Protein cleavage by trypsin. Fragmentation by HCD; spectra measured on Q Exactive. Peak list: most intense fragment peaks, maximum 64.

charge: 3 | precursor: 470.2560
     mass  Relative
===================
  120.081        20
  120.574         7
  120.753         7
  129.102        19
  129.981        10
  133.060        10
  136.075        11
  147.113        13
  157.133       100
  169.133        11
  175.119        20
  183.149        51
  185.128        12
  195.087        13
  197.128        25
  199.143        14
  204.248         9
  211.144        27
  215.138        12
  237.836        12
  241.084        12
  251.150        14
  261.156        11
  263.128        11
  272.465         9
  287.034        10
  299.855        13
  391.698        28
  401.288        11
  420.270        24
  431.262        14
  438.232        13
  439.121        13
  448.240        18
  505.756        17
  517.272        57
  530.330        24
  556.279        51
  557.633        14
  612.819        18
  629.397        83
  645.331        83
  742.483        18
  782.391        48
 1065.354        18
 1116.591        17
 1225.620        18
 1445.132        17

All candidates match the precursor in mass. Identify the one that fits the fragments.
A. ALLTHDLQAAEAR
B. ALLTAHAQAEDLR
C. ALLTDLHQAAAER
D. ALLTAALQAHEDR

C. Count the b and y ions that match: 7 for A, 5 for B, 10 for C and 5 for D.

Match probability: 0.99
Interpreted peaks: a2 at 157.133, y1 at 175.119, b2 at 185.128, internal LT at 215.138, internal LH at 251.150, y7 2+ at 391.698, b8-NH3 2+ at 438.232, y8 2+ at 448.240, y9 2+ at 505.756, y5 at 517.272, y10 2+ at 556.279, y11 2+ at 612.819, y6 at 645.331, y7 at 782.391
Looks chimeric with: VPIVVAVNK, charge 2, m/z 469.81; its peaks: y1 at 147.113, b2 at 197.128, y2 at 261.156, y4 at 431.262, y5 at 530.330, y6 at 629.397, y7 at 742.483